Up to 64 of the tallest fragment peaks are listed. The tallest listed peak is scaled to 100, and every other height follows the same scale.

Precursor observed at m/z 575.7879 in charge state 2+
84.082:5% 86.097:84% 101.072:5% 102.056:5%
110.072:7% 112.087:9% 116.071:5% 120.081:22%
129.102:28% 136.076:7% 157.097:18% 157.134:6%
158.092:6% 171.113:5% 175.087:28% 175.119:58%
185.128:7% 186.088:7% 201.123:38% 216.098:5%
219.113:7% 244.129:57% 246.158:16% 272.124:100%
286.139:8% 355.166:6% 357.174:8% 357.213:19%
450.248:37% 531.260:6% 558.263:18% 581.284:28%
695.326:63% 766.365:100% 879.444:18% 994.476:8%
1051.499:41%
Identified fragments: 175.119 y1 +R, 246.158 y2 +A, 450.248 y4 +GF, 581.284 y5 +M, 695.326 y6 +N, 766.365 y7 +A, 879.444 y8 +I, 994.476 y9 +D, 1051.499 y10 +G, 157.097 b2 +VG, 272.124 b3 +D, 158.092 y1-NH3, 129.102 a2, 244.129 a3, 157.134 internal-IA-CO, 185.128 internal-IA, 186.088 internal-AN, 219.113 internal-FA, 286.139 internal-GDI, 357.174 internal-GDIA, 86.097 imm. L/I, 112.087 imm. R-NH3, 120.081 imm. F
Shortlist:
#1 VGDIANMGFAR	99%
Mods: none | Calculated mass: 1149.5601 Da | Share of listed intensity explained: 82% | From protein: Cobyric acid synthase (cobQ, A0A0H3C8A6) | Position in protein: 143-153

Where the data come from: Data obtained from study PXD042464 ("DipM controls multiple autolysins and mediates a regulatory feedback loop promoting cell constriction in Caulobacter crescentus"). Sampled organism(s): Caulobacter vibrioides. The sample: strain: NA1000 derivative; material: cells; extract: anti-FLAG co-immunoprecipitation after formaldehyde crosslinking. The peptides come from proteins digested with trypsin. Fragment spectra were generated by HCD and measured on Q Exactive Plus.